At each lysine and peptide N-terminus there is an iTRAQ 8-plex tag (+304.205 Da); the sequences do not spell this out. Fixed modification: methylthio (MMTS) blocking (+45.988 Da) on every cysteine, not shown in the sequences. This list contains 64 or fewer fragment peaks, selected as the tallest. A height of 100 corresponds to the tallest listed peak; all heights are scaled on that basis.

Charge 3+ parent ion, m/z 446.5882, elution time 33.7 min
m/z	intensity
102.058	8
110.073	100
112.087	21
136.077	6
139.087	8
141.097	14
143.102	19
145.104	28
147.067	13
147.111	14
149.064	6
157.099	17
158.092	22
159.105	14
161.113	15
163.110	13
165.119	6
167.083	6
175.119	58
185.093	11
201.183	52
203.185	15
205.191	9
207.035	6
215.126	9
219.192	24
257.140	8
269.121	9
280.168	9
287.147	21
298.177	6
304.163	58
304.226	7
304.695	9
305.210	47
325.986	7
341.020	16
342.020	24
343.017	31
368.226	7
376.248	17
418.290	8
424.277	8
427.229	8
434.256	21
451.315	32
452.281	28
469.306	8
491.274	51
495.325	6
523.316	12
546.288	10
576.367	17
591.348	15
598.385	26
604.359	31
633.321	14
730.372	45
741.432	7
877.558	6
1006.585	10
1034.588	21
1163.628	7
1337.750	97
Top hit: FRPSLEER
ID confidence: firm
PTMs: only the fixed ones
Molecular formula: C52[13C]7H96N17[15N]O17
Precursor error: +1.6 ppm
Explained intensity: 35%
Bonds covered: 6 of 7
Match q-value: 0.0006
Neutral mass: 1336.743 Da
Order not fixed by the main ion series: L5-E6
Fragment matches: prec 1337.750; y2 304.163; y1 175.119; cleaved tag 305.210; y6 730.372; b1 452.281; y1-NH3 158.092; imm R-NH3 112.087; b6 1034.588; y5 633.321; y4 546.288; b2^2+ 304.695; b7 1163.628; internal-PSL 298.177

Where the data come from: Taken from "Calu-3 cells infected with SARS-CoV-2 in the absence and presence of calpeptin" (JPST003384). Material from Homo sapiens was analysed. Sample details: strain: Calu-3; material: cells. The sample was digested using trypsin. The instrument in this experiment was TripleTOF 5600.